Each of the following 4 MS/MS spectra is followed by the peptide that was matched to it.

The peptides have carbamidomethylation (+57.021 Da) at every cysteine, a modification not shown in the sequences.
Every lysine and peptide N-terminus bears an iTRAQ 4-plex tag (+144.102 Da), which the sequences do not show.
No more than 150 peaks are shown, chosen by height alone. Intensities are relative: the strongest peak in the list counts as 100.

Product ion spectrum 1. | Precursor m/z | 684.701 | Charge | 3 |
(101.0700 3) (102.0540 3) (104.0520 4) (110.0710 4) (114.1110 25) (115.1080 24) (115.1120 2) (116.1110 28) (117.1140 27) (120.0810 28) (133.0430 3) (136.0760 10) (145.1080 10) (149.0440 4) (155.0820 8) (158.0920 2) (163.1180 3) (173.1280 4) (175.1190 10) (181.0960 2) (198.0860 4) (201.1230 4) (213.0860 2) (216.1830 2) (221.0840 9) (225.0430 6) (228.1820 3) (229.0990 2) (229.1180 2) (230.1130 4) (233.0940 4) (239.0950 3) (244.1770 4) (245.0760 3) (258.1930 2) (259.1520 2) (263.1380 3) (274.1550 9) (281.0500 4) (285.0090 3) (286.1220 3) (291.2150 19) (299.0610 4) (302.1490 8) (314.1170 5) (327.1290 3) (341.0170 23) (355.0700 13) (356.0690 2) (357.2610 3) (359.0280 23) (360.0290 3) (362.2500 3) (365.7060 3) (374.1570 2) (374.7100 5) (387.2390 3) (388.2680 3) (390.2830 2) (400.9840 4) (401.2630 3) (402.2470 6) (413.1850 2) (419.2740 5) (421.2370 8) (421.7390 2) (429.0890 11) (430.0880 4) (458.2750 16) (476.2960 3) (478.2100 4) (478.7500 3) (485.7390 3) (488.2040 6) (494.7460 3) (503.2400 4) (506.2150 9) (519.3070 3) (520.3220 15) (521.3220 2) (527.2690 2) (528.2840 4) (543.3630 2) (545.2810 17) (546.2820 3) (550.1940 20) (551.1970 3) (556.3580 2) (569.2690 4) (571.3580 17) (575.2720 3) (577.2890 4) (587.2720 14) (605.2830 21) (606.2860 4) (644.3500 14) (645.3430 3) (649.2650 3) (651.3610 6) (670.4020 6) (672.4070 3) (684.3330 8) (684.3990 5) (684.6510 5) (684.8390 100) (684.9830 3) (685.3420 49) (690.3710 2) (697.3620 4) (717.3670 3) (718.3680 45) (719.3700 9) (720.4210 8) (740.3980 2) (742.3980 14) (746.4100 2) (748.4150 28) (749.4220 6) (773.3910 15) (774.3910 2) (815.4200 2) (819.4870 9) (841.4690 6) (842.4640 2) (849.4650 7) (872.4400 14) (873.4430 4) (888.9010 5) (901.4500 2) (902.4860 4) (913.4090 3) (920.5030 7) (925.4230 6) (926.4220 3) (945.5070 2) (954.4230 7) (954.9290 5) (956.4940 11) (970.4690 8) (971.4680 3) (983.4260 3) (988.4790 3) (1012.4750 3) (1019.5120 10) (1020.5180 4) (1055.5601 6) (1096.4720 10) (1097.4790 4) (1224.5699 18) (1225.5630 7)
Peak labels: 291.2150: y1 +K | 419.2740: y2 +Q | 520.3220: y3 +T | 651.3610: y4 +M | 748.4150: y5 +P | 374.7100: y5²⁺ | 849.4650: y6 +T | 920.5030: y7 +A | 506.2150: b3 +CNS | 605.2830: b4 +V | 718.3680: b5 +L | 815.4200: b6 +P | 872.4400: b7 +G | 1019.5120: b8 +F | 401.2630: y2-H2O | 402.2470: y2-NH3 | 365.7060: y5-H2O²⁺ | 902.4860: y7-H2O | 488.2040: b3-H2O | 587.2720: b4-H2O | 577.2890: a4 | 690.3710: a5 | 302.1490: internal-PGF | 101.0700: imm. Q | 104.0520: imm. M | 120.0810: imm. F | 133.0430: imm. C(cam) | 145.1080: cleaved tag | 114.1110: tag reporter | 115.1080: tag reporter | 115.1120: tag reporter | 116.1110: tag reporter | 117.1140: tag reporter | 521.3220: y3 iso1 | 606.2860: b4 iso1 | 719.3700: b5 iso1 | 749.4220: y5 iso1 | 873.4430: b7 iso1 | 1020.5180: b8 iso1
Top hit: CNSVLPGFIATPMTQK - 99%
Modifications: only the fixed ones
Source protein: (3R)-3-hydroxyacyl-CoA dehydrogenase (Hsd17b8, P50171)
Location: 192-207

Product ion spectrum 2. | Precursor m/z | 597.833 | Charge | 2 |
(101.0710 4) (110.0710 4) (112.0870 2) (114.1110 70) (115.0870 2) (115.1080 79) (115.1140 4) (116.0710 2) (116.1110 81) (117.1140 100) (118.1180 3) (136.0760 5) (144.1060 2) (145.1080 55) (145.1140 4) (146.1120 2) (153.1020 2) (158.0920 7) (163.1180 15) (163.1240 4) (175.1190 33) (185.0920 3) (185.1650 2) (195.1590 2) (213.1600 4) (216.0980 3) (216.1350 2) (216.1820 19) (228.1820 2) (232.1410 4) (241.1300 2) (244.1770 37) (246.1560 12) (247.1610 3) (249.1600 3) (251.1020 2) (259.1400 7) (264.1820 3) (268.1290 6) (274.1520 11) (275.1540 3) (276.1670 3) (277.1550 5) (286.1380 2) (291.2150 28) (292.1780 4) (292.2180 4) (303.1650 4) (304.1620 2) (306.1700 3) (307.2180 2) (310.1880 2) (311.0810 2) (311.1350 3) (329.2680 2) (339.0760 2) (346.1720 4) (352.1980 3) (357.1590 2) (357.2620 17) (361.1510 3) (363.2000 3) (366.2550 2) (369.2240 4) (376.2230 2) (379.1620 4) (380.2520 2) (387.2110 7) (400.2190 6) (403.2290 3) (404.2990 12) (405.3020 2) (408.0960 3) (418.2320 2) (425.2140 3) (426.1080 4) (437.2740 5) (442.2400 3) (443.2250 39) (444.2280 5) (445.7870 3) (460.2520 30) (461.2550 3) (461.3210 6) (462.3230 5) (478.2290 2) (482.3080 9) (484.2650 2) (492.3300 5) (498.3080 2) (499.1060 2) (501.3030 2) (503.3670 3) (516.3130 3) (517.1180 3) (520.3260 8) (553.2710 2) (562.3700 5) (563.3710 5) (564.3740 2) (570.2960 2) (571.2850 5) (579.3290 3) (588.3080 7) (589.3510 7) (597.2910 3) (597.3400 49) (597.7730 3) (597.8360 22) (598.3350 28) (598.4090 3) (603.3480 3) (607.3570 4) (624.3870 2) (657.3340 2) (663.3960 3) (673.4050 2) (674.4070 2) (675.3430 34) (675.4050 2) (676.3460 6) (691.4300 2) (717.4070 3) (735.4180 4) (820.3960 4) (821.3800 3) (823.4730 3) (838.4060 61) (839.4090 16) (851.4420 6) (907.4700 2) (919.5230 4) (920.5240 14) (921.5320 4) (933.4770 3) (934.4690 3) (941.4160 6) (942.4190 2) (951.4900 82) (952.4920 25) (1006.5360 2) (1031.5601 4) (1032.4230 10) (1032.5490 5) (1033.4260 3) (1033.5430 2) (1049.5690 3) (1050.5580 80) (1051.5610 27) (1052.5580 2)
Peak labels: 175.1190: y1 +R | 276.1670: y2 +T | 363.2000: y3 +S | 460.2520: y4 +P | 588.3080: y5 +Q | 675.3430: y6 +S | 838.4060: y7 +Y | 951.4900: y8 +I | 244.1770: b1 +V | 357.2620: b2 +I | 520.3260: b3 +Y | 607.3570: b4 +S | 735.4180: b5 +Q | 158.0920: y1-NH3 | 259.1400: y2-NH3 | 346.1720: y3-NH3 | 442.2400: y4-H2O | 443.2250: y4-NH3 | 570.2960: y5-H2O | 571.2850: y5-NH3 | 657.3340: y6-H2O | 820.3960: y7-H2O | 821.3800: y7-NH3 | 933.4770: y8-H2O | 934.4690: y8-NH3 | 589.3510: b4-H2O | 717.4070: b5-H2O | 216.1820: a1 | 329.2680: a2 | 492.3300: a3 | 597.8360: precursor²⁺ | 185.0920: internal-PS | 216.0980: internal-SQ | 249.1600: internal-IY-CO | 251.1020: internal-YS | 268.1290: internal-PST-H2O | 277.1550: internal-IY | 286.1380: internal-PST | 361.1510: internal-YSQ-H2O | 379.1620: internal-YSQ | 101.0710: imm. Q | 112.0870: imm. R-NH3 | 136.0760: imm. Y | 145.1080: cleaved tag | 114.1110: tag reporter | 115.1080: tag reporter | 115.1140: tag reporter | 116.1110: tag reporter | 117.1140: tag reporter | 118.1180: tag reporter iso1 | 146.1120: cleaved tag iso1 | 444.2280: y4-NH3 iso1 | 461.2550: y4 iso1 | 598.3350: precursor²⁺ iso1 | 676.3460: y6 iso1 | 839.4090: y7 iso1 | 952.4920: y8 iso1
Top hit: VIYSQPSTR - 99%
Modifications: only the fixed ones
Source protein: Junctional adhesion molecule A (F11r, O88792)
Location: 279-287

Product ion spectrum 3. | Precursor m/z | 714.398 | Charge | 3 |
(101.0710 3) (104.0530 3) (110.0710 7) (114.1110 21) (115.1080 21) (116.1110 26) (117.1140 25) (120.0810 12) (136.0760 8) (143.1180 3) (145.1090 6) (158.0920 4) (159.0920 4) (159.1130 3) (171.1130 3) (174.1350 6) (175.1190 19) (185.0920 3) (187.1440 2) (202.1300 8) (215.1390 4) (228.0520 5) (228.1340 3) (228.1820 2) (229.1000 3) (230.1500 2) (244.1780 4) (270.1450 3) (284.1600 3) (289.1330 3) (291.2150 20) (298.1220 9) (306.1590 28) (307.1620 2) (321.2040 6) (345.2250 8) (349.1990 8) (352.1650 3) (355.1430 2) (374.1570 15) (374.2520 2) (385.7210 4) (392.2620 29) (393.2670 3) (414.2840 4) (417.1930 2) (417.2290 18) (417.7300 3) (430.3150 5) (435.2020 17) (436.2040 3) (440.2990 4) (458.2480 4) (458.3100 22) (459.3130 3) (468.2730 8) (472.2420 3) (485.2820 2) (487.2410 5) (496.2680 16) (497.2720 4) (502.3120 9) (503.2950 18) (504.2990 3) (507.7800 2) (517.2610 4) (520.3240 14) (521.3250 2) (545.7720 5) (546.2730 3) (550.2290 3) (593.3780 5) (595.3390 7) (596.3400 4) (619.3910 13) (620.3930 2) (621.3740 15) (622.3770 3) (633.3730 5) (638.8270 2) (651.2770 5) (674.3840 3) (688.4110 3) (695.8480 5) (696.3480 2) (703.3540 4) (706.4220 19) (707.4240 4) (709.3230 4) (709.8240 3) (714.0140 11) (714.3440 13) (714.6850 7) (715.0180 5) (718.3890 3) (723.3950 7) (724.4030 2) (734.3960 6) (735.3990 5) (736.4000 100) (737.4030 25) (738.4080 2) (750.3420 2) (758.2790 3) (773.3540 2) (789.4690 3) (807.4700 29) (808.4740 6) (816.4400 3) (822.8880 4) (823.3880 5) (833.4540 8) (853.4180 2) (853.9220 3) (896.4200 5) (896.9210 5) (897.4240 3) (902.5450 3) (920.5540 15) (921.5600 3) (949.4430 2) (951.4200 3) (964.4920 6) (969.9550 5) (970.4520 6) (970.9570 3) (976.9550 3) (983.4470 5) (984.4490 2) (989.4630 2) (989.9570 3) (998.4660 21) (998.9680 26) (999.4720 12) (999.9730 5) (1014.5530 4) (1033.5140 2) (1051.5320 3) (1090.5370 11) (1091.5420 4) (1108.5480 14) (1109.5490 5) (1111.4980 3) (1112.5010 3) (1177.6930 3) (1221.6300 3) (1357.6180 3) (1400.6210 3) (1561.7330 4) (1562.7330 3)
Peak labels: 291.2150: y1 +K | 392.2620: y2 +T | 520.3240: y3 +Q | 619.3910: y4 +V | 706.4220: y5 +S | 807.4700: y6 +T | 920.5540: y7 +L | 1177.6930: y10 +SGI | 244.1780: b1 +V | 345.2250: b2 +T | 458.3100: b3 +L | 621.3740: b4 +Y | 736.4000: b5 +D | 833.4540: b6 +P | 964.4920: b7 +M | 1051.5320: b8 +S | 1108.5480: b9 +G | 1221.6300: b10 +I | 374.2520: y2-H2O | 502.3120: y3-H2O | 503.2950: y3-NH3 | 688.4110: y5-H2O | 902.5450: y7-H2O | 440.2990: b3-H2O | 718.3890: b5-H2O | 1033.5140: b8-H2O | 1090.5370: b9-H2O | 430.3150: a3 | 593.3780: a4 | 143.1180: internal-GI-CO | 171.1130: internal-GI | 187.1440: internal-TL-CO | 215.1390: internal-TL | 228.1340: internal-VQ | 229.1000: internal-PM | 101.0710: imm. Q | 104.0530: imm. M | 136.0760: imm. Y | 145.1090: cleaved tag | 114.1110: tag reporter | 115.1080: tag reporter | 116.1110: tag reporter | 117.1140: tag reporter | 393.2670: y2 iso1 | 459.3130: b3 iso1 | 504.2990: y3-NH3 iso1 | 521.3250: y3 iso1 | 620.3930: y4 iso1 | 622.3770: b4 iso1 | 707.4240: y5 iso1 | 737.4030: b5 iso1 | 738.4080: b5 iso2 | 808.4740: y6 iso1 | 921.5600: y7 iso1 | 1091.5420: b9-H2O iso1 | 1109.5490: b9 iso1
Top hit: VTLYDPMSGILTSVQTK - 99%
Modifications: only the fixed ones
Source protein: E3 ubiquitin-protein ligase NEDD4 (Nedd4, P46935)
Location: 105-121

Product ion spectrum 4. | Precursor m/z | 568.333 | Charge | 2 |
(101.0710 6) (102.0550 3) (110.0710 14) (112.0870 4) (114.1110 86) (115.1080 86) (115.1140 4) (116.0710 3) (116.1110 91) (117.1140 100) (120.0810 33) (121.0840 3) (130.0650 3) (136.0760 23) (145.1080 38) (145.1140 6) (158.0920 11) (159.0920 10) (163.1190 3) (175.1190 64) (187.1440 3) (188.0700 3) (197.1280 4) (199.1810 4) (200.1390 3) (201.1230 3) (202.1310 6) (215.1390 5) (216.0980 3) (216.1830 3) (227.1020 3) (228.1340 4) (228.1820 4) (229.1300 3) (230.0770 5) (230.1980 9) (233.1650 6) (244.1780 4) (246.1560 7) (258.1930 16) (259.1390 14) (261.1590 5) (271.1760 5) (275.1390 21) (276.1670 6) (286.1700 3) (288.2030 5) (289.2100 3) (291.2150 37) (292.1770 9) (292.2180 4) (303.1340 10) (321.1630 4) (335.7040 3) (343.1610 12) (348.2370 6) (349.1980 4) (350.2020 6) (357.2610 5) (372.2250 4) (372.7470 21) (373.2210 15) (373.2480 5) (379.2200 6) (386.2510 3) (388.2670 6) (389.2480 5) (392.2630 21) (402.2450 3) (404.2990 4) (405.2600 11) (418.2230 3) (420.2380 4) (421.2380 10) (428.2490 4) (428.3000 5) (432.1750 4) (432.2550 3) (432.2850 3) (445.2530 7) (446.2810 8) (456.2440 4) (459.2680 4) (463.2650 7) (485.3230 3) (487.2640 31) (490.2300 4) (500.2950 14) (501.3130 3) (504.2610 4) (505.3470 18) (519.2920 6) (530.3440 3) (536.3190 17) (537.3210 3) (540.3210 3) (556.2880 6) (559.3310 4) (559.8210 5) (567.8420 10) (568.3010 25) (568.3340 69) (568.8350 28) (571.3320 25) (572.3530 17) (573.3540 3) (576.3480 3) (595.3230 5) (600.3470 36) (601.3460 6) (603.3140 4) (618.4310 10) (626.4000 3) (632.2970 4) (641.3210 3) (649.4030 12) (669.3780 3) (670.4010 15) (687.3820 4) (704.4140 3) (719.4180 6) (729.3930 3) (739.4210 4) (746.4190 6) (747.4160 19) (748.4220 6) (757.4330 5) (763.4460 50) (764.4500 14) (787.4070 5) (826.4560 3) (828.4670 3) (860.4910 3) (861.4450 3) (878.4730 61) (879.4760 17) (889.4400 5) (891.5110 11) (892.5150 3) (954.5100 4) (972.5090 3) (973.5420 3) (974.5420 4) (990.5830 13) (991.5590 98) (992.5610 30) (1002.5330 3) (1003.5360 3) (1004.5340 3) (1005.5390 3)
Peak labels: 175.1190: y1 +R | 276.1670: y2 +T | 389.2480: y3 +L | 536.3190: y4 +F | 649.4030: y5 +I | 763.4460: y6 +N | 878.4730: y7 +D | 258.1930: b1 +L | 373.2210: b2 +D | 487.2640: b3 +N | 600.3470: b4 +I | 747.4160: b5 +F | 158.0920: y1-NH3 | 259.1390: y2-NH3 | 372.2250: y3-NH3 | 519.2920: y4-NH3 | 746.4190: y6-NH3 | 861.4450: y7-NH3 | 230.1980: a1 | 459.2680: a3 | 572.3530: a4 | 719.4180: a5 | 559.3310: precursor-H2O²⁺ | 559.8210: precursor-NH3²⁺ | 568.3340: precursor²⁺ | 343.1610: internal-DNI | 490.2300: internal-DNIF | 112.0870: imm. R-NH3 | 120.0810: imm. F | 145.1080: cleaved tag | 114.1110: tag reporter | 115.1080: tag reporter | 115.1140: tag reporter | 116.1110: tag reporter | 117.1140: tag reporter | 121.0840: imm. F iso1 | 537.3210: y4 iso1 | 568.8350: precursor²⁺ iso1 | 573.3540: a4 iso1 | 601.3460: b4 iso1 | 748.4220: b5 iso1 | 764.4500: y6 iso1 | 879.4760: y7 iso1
Top hit: LDNIFLTR - 99%
Modifications: only the fixed ones
Source protein: Zinc phosphodiesterase ELAC protein 2 (Elac2, Q80Y81)
Location: 97-104

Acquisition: Derived from Mus musculus. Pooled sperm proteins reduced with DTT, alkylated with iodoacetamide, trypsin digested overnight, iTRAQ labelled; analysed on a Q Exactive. Sample conditions: material: sperm; itraq mix: Cmtm4 knockout and wild type. Digested with trypsin. The mass spectrometer used for acquisition was Q Exactive.